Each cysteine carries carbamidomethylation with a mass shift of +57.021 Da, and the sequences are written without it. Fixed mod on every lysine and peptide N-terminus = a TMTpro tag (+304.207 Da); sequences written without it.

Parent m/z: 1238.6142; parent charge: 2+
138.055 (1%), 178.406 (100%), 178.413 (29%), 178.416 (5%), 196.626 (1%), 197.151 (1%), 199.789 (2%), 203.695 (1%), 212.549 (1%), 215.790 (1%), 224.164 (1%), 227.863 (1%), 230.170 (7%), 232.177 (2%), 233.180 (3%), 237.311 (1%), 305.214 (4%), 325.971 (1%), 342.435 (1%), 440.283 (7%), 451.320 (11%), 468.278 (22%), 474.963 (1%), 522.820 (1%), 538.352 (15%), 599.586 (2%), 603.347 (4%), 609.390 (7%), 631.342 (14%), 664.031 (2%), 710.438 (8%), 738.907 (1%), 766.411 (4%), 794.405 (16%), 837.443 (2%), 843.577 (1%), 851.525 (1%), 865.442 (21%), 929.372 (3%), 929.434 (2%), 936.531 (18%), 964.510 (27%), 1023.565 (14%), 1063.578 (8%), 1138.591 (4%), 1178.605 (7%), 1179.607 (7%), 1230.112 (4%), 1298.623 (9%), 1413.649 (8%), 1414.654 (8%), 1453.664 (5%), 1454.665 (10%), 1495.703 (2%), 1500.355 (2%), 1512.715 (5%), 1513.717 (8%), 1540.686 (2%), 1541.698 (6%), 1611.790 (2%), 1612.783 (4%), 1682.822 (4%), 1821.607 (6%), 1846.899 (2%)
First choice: YYYAVVDCDSPETASK
Estimated confidence: 99%
Formula: C98[13C]14H168N20[15N]4O36S; Monoisotopic mass: 2475.2125 Da; Precursor mass error: +0.5 ppm; Bond coverage: 14 of 15; Source protein: ESF1 homolog (ESF1, Q9H501); Residues: 433-448; Organism: Homo sapiens
Assigned peaks: intact tag = 305.214, a1+ = 440.283, y1+ = 451.320, b1+ = 468.278, y2+ = 538.352, a2+ = 603.347, y3+ = 609.390, b2+ = 631.342, y4+ = 710.438, a3+ = 766.411, b3+ = 794.405, a4+ = 837.443, b4+ = 865.442, y6+ = 936.531, b5+ = 964.510, y7+ = 1023.565, b6+ = 1063.578, y8+ = 1138.591, b7+ = 1178.605, b7+ isotope = 1179.607, precursor-NH3++ = 1230.112, y9+ = 1298.623, y10+ = 1413.649, y10+ isotope = 1414.654, b9+ = 1453.664, y11-NH3+ = 1495.703, y11+ = 1512.715, y11+ isotope = 1513.717, b10+ = 1540.686, y12+ = 1611.790, y12+ isotope = 1612.783, y13+ = 1682.822

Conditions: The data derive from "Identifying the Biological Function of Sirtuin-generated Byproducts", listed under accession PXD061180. The sample was sourced from Homo sapiens. The sample: strain: HCT116; material: cell lysate; extract: soluble fraction after 48-58 °C heat gradient; multiplexed treatments: water control, O-acetyl-ADP-ribose, ADP-ribose, nicotinamide, NAD, AMP (1 mM each). Digestion was done with trypsin. For these measurements the instrument was Orbitrap Fusion Lumos and fragmentation was done by HCD.